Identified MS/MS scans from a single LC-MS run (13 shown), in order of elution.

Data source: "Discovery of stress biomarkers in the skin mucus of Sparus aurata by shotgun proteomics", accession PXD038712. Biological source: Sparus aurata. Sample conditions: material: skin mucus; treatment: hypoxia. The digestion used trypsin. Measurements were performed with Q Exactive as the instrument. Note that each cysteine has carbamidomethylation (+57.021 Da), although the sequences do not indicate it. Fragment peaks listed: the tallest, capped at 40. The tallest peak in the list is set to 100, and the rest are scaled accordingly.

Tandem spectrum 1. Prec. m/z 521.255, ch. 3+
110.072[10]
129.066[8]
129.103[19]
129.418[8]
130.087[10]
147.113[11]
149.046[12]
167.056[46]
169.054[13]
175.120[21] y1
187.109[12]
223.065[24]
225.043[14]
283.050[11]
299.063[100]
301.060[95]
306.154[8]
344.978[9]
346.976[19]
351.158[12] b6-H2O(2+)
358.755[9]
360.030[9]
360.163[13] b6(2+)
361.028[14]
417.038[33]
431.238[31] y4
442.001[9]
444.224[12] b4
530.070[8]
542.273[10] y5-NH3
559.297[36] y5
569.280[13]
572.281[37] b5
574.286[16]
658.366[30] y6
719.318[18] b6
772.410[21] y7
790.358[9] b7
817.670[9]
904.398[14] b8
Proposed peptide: SRAEQM[+15.9949]ANVQNAAR (99%)

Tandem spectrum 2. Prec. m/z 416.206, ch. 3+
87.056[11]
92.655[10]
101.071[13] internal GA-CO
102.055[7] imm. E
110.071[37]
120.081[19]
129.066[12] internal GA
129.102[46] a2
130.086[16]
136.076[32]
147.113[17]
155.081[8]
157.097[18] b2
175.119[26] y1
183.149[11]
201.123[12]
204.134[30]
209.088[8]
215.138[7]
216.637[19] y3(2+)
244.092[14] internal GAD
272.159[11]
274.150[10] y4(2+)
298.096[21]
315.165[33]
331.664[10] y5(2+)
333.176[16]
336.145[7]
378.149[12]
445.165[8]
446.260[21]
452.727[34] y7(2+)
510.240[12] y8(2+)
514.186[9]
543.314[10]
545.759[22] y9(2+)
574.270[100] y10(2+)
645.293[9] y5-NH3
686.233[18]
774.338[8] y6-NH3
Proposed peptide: VGADLEDDTRR (99%)

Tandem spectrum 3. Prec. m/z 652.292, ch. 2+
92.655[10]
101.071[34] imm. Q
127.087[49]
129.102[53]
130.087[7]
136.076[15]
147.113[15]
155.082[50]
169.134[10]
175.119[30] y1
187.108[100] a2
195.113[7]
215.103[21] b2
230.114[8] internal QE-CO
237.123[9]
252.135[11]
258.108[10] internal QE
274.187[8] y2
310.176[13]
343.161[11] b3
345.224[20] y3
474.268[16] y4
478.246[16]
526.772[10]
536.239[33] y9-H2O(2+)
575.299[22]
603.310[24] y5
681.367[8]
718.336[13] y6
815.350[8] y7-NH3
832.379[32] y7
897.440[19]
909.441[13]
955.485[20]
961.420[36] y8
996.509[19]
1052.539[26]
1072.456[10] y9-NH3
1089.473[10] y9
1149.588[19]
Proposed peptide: DVQENDEEAVR (99%)

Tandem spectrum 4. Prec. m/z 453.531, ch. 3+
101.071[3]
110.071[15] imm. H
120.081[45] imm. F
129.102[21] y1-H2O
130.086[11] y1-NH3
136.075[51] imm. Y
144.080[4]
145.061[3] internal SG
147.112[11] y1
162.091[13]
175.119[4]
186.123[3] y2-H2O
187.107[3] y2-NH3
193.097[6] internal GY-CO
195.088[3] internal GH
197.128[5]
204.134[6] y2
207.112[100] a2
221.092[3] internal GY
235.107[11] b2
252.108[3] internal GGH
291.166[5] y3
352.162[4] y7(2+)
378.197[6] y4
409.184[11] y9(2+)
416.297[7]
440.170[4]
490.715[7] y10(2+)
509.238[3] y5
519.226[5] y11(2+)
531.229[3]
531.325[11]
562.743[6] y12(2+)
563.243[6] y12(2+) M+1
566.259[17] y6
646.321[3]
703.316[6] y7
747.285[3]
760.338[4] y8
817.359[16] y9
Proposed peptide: SFSGYGGHGMSSGK (99%)

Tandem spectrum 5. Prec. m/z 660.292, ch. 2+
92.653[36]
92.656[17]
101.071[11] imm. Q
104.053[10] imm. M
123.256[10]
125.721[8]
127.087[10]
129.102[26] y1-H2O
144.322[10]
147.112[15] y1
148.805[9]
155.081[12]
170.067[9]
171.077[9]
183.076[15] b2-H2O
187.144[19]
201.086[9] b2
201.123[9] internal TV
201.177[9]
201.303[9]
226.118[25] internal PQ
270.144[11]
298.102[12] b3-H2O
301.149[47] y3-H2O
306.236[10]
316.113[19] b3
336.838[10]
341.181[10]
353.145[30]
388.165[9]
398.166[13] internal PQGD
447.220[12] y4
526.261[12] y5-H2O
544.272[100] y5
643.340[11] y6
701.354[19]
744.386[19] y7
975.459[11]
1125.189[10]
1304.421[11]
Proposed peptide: EADMETVPQGDK (99%)

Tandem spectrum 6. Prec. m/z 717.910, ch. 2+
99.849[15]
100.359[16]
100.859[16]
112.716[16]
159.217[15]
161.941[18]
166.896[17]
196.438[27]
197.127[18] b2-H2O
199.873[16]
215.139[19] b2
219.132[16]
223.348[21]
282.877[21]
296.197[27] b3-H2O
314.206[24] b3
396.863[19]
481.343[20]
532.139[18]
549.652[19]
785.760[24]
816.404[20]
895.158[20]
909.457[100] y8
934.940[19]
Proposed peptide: LTVLVPPSPPVCR (90%)

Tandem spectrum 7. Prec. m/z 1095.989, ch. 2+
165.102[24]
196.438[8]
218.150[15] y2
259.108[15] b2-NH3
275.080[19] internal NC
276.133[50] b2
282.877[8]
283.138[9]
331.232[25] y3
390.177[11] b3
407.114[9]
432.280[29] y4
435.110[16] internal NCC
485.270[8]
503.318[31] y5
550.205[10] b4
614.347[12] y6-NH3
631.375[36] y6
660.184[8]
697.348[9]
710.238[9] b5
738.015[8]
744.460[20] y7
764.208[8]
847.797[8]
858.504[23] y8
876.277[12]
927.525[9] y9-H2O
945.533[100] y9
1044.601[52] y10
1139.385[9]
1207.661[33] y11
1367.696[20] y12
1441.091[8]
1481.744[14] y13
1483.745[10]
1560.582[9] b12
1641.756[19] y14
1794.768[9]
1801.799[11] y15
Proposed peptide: FQNCCNCYVSNLQATLAK (99%)

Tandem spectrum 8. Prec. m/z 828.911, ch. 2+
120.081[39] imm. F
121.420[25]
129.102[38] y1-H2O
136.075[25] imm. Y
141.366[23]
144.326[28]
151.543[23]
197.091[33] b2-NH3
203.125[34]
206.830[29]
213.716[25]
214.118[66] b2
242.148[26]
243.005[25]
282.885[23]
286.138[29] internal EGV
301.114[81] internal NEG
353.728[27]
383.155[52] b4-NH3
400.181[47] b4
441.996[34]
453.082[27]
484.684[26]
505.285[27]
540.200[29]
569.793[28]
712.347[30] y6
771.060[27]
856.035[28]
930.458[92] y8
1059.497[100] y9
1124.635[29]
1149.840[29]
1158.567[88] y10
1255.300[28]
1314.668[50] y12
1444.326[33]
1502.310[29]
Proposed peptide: VNEGVVEFASYSDLK (99%)

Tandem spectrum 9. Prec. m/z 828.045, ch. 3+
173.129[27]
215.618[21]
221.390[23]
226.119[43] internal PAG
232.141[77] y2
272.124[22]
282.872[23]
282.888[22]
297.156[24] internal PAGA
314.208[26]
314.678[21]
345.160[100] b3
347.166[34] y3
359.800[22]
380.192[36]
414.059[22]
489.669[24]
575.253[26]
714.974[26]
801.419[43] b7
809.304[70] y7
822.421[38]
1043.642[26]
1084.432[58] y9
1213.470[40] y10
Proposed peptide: CALITEIPAGATAEFQCNGMDGR (90%)

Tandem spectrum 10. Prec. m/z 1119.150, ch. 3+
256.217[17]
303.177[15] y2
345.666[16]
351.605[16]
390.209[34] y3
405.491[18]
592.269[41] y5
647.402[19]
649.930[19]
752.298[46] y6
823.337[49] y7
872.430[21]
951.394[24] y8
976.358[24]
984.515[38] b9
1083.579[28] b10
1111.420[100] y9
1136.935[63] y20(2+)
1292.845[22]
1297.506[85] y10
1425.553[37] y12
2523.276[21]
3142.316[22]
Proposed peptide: LGESWQVALVPGCSSACQGAWCQACSDSQR (90%)

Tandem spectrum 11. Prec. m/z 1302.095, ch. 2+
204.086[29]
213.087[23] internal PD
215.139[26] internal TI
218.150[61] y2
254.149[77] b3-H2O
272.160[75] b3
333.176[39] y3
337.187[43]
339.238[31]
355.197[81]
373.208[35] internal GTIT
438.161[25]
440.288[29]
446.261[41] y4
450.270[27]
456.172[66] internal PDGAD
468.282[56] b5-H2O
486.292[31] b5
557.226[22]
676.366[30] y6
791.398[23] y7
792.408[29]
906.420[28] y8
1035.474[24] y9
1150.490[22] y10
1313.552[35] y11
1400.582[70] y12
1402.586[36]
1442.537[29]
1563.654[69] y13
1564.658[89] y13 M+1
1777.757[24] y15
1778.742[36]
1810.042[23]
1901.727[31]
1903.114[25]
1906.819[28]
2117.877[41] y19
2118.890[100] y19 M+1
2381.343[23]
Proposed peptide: LGTITPDGADVYSYDEDDMVLDAK (95%)

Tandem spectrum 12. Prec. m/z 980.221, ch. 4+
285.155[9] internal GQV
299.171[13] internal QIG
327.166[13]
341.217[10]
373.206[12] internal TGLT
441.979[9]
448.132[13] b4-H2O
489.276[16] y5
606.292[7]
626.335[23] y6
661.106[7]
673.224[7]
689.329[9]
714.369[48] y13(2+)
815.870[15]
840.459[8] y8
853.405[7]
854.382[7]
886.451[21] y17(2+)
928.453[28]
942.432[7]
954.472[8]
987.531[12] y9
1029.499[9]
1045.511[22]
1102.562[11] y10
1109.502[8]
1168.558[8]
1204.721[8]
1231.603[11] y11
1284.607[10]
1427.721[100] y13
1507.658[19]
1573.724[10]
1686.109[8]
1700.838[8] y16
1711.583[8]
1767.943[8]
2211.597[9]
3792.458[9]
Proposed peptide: SMSCPSTGLTEENLNQIGQVASSVPVEDFTIHGGLSR (90%)

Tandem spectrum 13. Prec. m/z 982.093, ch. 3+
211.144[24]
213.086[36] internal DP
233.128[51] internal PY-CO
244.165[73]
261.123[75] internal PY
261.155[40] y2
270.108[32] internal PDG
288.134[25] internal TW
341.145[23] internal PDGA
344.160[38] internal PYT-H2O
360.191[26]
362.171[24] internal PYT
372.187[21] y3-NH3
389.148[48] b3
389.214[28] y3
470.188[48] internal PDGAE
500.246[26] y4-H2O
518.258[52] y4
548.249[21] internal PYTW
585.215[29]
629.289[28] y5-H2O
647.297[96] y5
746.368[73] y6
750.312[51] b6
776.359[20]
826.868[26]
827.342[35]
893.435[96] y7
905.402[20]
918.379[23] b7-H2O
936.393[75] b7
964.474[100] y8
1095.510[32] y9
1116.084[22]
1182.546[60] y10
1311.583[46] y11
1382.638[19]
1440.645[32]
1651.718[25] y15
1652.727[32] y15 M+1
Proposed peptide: ICDPYTWLEDPDGAESMAFVEEQNK (99%)